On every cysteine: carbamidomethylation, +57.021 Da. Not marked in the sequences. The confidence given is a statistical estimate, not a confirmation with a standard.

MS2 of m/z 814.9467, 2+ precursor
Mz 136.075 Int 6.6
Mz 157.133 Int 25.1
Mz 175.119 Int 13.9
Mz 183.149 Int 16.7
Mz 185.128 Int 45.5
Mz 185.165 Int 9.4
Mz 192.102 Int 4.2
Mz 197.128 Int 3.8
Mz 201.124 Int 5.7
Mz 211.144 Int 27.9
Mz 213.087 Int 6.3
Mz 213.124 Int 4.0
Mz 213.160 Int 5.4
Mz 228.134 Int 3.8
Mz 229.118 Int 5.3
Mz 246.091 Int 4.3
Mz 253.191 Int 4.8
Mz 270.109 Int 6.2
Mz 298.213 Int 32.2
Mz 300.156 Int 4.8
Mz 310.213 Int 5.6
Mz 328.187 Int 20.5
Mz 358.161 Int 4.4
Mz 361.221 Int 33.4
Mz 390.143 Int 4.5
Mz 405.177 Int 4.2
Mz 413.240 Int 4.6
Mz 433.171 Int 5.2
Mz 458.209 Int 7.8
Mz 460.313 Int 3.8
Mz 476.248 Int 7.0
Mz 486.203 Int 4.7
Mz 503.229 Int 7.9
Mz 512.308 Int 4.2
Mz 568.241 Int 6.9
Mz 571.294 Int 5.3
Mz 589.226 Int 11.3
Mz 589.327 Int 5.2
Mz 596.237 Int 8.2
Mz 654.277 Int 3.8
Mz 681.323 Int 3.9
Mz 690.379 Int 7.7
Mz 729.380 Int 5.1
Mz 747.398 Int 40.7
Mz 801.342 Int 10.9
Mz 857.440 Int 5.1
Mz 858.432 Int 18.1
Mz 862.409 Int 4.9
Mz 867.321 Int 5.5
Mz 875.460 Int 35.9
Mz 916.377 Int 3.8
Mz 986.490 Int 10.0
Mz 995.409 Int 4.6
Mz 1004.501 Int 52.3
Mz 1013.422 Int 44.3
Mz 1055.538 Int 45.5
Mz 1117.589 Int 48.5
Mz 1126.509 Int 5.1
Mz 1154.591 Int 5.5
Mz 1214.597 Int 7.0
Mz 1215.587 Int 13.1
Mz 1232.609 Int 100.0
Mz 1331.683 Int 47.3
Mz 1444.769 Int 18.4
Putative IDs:
#1 AILVDLEQGTLDSVR - firm
Mods: none | Elemental formula: C70H121N19O25 | Theoretical neutral mass: 1627.8781 Da | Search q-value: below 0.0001 | Residues the ladder does not order: A1-I2, S13-V14
Interpreted peaks:
Mz 136.075 Int 6.6 unknown
Mz 157.133 Int 25.1 a2
Mz 175.119 Int 13.9 y1
Mz 183.149 Int 16.7 unknown
Mz 185.128 Int 45.5 b2
Mz 185.165 Int 9.4 internal LV-CO
Mz 192.102 Int 4.2 unknown
Mz 197.128 Int 3.8 unknown
Mz 201.124 Int 5.7 internal DL-CO
Mz 211.144 Int 27.9 unknown
Mz 213.087 Int 6.3 unknown
Mz 213.124 Int 4.0 unknown
Mz 213.160 Int 5.4 internal LV
Mz 228.134 Int 3.8 unknown
Mz 229.118 Int 5.3 internal DL
Mz 246.091 Int 4.3 unknown
Mz 253.191 Int 4.8 unknown
Mz 270.109 Int 6.2 unknown
Mz 298.213 Int 32.2 b3
Mz 300.156 Int 4.8 unknown
Mz 310.213 Int 5.6 unknown
Mz 328.187 Int 20.5 internal LVD
Mz 358.161 Int 4.4 internal DLE
Mz 361.221 Int 33.4 y3
Mz 390.143 Int 4.5 unknown
Mz 405.177 Int 4.2 unknown
Mz 413.240 Int 4.6 unknown
Mz 433.171 Int 5.2 unknown
Mz 458.209 Int 7.8 unknown
Mz 460.313 Int 3.8 unknown
Mz 476.248 Int 7.0 y4
Mz 486.203 Int 4.7 unknown
Mz 503.229 Int 7.9 unknown
Mz 512.308 Int 4.2 b5
Mz 568.241 Int 6.9 unknown
Mz 571.294 Int 5.3 unknown
Mz 589.226 Int 11.3 unknown
Mz 589.327 Int 5.2 y5
Mz 596.237 Int 8.2 unknown
Mz 654.277 Int 3.8 unknown
Mz 681.323 Int 3.9 unknown
Mz 690.379 Int 7.7 y6
Mz 729.380 Int 5.1 unknown
Mz 747.398 Int 40.7 y7
Mz 801.342 Int 10.9 unknown
Mz 857.440 Int 5.1 y8-H2O
Mz 858.432 Int 18.1 y8-NH3
Mz 862.409 Int 4.9 unknown
Mz 867.321 Int 5.5 unknown
Mz 875.460 Int 35.9 y8
Mz 916.377 Int 3.8 unknown
Mz 986.490 Int 10.0 y9-H2O
Mz 995.409 Int 4.6 unknown
Mz 1004.501 Int 52.3 y9
Mz 1013.422 Int 44.3 unknown
Mz 1055.538 Int 45.5 unknown
Mz 1117.589 Int 48.5 y10
Mz 1126.509 Int 5.1 unknown
Mz 1154.591 Int 5.5 unknown
Mz 1214.597 Int 7.0 y11-H2O
Mz 1215.587 Int 13.1 y11-NH3
Mz 1232.609 Int 100.0 y11
Mz 1331.683 Int 47.3 y12
Mz 1444.769 Int 18.4 y13
Further peaks fit a co-eluting peptide: SGMNLLPDFNDYDK, charge 2, m/z 814.87; its peaks: b4 390.143, b5 503.229, y5 654.277, y6 801.342, y8 1013.422, y9 1126.509

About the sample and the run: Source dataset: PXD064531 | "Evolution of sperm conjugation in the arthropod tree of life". Sample conditions: organism: Cuerna striata; material: spermatostyles (pooled from several males); extract: SDS-PAGE gel slice, in-gel tryptic digest; fraction: gel slice 2. Protease: trypsin. Measured on Orbitrap Fusion Lumos.